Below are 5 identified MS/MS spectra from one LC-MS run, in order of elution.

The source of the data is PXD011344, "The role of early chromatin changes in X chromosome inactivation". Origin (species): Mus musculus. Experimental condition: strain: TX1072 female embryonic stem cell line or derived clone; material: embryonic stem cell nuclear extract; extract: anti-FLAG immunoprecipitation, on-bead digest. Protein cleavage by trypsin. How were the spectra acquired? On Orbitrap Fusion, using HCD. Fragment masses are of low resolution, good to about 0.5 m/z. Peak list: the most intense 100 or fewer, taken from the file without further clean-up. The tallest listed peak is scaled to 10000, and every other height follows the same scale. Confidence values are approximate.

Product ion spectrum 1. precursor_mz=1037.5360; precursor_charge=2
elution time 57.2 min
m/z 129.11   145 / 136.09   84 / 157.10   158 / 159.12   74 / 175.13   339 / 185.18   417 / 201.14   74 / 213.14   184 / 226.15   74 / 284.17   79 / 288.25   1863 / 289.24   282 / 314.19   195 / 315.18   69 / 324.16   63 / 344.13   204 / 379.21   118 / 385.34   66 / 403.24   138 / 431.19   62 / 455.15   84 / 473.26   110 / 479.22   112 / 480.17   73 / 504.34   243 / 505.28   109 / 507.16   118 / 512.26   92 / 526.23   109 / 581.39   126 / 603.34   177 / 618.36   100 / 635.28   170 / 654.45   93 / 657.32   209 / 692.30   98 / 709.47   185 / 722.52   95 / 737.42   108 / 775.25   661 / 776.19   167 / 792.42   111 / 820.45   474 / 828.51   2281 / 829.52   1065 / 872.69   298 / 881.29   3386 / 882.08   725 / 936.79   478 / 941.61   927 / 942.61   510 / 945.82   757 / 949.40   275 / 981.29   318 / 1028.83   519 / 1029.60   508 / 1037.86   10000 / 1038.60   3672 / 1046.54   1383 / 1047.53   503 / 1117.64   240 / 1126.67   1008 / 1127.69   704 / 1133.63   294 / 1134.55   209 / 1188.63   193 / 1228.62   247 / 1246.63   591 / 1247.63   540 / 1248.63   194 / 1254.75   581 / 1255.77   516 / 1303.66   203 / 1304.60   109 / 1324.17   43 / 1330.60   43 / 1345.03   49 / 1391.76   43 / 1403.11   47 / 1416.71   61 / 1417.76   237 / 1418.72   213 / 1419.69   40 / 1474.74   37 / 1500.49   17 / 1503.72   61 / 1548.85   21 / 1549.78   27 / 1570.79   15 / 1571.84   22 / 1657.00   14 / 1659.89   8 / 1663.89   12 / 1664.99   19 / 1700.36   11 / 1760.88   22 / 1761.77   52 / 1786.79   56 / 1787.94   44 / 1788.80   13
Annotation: 175.13: y1 +R; 288.25: y2 +I; 403.24: y3 +D; 504.34: y4 +T; 603.34: y5 +V; 828.51: y7 +PQ; 941.61: y8 +L; 1126.67: y10 +GK; 1254.75: y11 +Q; 1417.76: y12 +Y; 709.47: y12++; 775.25: y13++ +M; 881.29: y15++ +PD; 945.82: y16++ +E; 981.29: y17++ +A; 185.18: b2 +LA; 314.19: b3 +E; 526.23: b5 +PD; 657.32: b6 +M; 820.45: b7 +Y; 1133.63: b10 +QGK; 1246.63: b11 +L; 1570.79: b14 +PQV; 936.79: y16-H2O++; 1228.62: b11-H2O; 792.42: a7; 1028.83: prec-H2O++; 136.09: imm Y; 505.28: y4 13C; 829.52: y7 13C; 942.61: y8 13C; 1127.69: y10 13C; 1134.55: b10 13C; 1247.63: b11 13C; 1255.77: y11 13C; 1418.72: y12 13C
Peptide: LAEPDMYQGKLPQVTDIR
Assignment confidence: firm, 99%

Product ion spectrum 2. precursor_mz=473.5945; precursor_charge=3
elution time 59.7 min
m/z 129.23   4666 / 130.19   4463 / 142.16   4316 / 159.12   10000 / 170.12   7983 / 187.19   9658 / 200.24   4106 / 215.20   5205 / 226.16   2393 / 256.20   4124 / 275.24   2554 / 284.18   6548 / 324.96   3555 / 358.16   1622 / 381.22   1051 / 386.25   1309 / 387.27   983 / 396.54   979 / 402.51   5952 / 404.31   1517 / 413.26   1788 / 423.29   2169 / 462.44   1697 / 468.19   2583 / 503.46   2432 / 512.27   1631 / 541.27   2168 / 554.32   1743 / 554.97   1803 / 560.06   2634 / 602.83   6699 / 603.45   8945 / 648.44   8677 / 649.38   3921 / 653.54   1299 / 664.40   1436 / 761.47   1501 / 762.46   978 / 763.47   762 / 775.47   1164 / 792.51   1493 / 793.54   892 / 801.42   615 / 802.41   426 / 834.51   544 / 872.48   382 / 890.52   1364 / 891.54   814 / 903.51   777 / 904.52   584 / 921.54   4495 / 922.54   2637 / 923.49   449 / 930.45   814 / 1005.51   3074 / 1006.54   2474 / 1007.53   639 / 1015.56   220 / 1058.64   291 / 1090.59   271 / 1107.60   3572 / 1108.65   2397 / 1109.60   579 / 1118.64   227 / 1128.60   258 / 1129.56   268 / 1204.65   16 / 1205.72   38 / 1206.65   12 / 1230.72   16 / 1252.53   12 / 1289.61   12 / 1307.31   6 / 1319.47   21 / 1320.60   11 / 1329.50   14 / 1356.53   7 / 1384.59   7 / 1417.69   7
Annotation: 275.24: y2 +KK; 404.31: y3 +E; 664.40: y5 +FL; 792.51: y6 +Q; 921.54: y7 +E; 1107.60: y8 +W; 554.32: y8++; 1204.65: y9 +P; 602.83: y9++; 402.51: y9+++; 653.54: y10++ +T; 215.20: b2 +LT; 1015.56: b8; 129.23: y1-H2O; 386.25: y3-H2O; 775.47: y6-NH3; 903.51: y7-H2O; 1090.59: y8-NH3; 187.19: a2; 284.18: a3; 159.12: imm W; 793.54: y6 13C; 922.54: y7 13C; 1108.65: y8 13C
Peptide: LTPWEQFLEKK
Assignment confidence: firm, 99%

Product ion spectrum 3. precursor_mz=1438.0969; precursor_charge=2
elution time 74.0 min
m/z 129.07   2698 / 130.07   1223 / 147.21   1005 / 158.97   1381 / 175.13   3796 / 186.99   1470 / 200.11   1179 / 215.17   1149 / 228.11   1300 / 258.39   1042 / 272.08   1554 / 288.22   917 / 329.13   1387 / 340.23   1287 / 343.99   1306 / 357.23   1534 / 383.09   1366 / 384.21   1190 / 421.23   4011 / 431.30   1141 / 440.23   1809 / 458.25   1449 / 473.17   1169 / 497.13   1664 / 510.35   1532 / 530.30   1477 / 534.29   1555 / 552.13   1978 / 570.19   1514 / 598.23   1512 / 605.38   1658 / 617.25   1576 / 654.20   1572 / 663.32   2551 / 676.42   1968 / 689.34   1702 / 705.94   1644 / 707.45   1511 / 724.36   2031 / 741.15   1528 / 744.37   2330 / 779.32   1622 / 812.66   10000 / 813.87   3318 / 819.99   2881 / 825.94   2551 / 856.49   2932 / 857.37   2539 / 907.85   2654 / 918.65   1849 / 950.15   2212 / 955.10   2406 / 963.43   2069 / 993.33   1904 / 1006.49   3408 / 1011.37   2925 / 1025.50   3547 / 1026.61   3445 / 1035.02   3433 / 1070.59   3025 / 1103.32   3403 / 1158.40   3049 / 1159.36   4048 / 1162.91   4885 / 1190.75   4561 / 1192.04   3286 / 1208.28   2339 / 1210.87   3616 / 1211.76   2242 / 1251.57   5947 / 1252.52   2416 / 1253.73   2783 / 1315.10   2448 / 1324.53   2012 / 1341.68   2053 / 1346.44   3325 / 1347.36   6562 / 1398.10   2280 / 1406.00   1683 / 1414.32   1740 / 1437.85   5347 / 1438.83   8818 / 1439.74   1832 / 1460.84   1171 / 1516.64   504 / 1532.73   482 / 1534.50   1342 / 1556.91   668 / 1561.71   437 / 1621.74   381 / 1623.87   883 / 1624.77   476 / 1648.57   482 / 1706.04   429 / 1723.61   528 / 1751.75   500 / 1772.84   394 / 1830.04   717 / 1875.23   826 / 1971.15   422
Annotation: 175.13: y1 +R; 421.23: y3 +MD; 534.29: y4 +I; 663.32: y5 +E; 1251.57: y11; 1534.50: y14 +PSV; 1621.74: y15 +S; 707.45: b7; 1341.68: b13; 272.08: y2-H2O; 1516.64: y14-H2O; 228.11: b3-H2O; 689.34: b7-H2O; 158.97: imm W; 1252.52: y11 13C
Peptide: GSTSSWTMGTEESPSVTDDAADEIMDR
Assignment confidence: good, 90%

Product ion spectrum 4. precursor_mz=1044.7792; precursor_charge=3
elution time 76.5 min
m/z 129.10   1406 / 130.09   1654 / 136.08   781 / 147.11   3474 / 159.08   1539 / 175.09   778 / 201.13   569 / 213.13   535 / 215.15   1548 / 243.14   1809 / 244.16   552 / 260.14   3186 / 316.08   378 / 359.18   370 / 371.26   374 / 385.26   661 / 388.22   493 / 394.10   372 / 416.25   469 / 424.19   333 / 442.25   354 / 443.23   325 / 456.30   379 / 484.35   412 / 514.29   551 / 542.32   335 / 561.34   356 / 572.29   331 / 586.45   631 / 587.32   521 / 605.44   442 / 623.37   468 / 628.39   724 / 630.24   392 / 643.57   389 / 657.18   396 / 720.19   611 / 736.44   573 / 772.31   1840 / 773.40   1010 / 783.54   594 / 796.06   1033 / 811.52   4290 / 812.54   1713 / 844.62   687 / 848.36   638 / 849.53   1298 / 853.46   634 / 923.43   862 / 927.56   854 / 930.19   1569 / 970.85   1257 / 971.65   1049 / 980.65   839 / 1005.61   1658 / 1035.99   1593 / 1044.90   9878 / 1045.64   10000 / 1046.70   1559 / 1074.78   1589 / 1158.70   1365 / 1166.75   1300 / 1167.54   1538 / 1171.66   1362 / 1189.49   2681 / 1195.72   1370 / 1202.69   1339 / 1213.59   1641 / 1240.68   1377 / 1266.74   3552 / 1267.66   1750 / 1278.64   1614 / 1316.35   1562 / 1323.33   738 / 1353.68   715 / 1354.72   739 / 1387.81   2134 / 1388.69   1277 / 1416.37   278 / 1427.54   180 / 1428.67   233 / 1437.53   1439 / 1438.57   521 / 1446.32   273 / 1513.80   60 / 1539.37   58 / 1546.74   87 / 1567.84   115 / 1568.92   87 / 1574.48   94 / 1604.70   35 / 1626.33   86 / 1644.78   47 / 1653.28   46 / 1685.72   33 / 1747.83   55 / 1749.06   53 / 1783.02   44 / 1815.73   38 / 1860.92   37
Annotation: 147.11: y1 +Q; 260.14: y2 +L; 359.18: y3 +V; 849.53: y17++; 243.14: b2 +IE; 586.45: b5 +PDM; 1166.75: b21++; 1195.72: b22++ +G; 1323.33: b25++ +PSA; 1387.81: b26++ +E; 1437.53: b27++ +V; 129.10: y1-H2O; 542.32: y5-NH3; 628.39: y6-H2O; 853.46: y9-H2O; 1546.74: b13-H2O; 1278.64: b24-H2O++; 215.15: a2
Peptide: IEPDMMSMEHSFETASHDGEAGPSAEVLQ
Assignment confidence: good, 90%

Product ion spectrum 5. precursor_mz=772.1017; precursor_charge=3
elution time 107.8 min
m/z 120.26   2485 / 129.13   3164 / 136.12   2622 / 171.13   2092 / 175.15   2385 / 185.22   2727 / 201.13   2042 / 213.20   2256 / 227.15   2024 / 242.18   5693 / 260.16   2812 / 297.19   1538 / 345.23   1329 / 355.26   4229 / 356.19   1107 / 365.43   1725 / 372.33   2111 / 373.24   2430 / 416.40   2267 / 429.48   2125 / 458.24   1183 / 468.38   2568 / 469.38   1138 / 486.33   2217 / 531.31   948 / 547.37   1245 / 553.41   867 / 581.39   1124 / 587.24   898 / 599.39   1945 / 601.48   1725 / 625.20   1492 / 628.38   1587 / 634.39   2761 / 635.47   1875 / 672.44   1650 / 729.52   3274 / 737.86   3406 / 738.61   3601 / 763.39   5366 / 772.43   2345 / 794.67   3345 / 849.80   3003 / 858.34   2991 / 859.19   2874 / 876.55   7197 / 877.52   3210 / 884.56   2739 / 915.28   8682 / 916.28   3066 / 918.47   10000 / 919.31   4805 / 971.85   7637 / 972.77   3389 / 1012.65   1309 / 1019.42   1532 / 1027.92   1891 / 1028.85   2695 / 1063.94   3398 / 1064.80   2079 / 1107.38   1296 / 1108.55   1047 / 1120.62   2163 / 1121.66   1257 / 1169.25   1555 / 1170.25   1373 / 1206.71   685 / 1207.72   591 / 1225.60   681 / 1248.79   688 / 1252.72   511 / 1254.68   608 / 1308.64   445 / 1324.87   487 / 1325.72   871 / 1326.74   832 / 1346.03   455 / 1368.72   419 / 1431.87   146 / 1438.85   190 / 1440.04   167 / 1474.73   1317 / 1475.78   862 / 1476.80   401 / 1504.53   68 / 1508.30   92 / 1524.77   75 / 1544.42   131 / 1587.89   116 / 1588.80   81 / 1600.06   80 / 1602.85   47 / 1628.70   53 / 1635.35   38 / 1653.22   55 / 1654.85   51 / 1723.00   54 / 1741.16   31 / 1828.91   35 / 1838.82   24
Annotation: 175.15: y1 +R; 416.40: y3 +QI; 547.37: y4 +M; 634.39: y5 +S; 763.39: y6 +E; 876.55: y7 +L; 1120.62: y9 +ML; 1248.79: y10 +K; 625.20: y10++; 1474.73: y12 +PE; 737.86: y12++; 1587.89: y13 +L; 794.67: y13++; 915.28: y15++ +LQ; 971.85: y16++ +L; 1063.94: y18++ +AL; 1107.38: y19++ +S; 260.16: b3 +TSA; 373.24: b4 +L; 486.33: b5 +L; 599.39: b6 +L; 1325.72: b12; 1438.85: b13 +L; 884.56: b16++ +LES; 171.13: b2-H2O; 242.18: b3-H2O; 355.26: b4-H2O; 468.38: b5-H2O; 581.39: b6-H2O; 1308.64: b12-NH3; 345.23: a4; 458.24: a5; 858.34: y14++ or y7-H2O; 356.19: b4-H2O 13C; 877.52: y7 13C; 1121.66: y9 13C; 1326.74: b12 13C; 1440.04: b13 13C; 1475.78: y12 13C; 1588.80: y13 13C
Peptide: TSALLLQLPEKMLLESMQIR
Assignment confidence: firm, 99%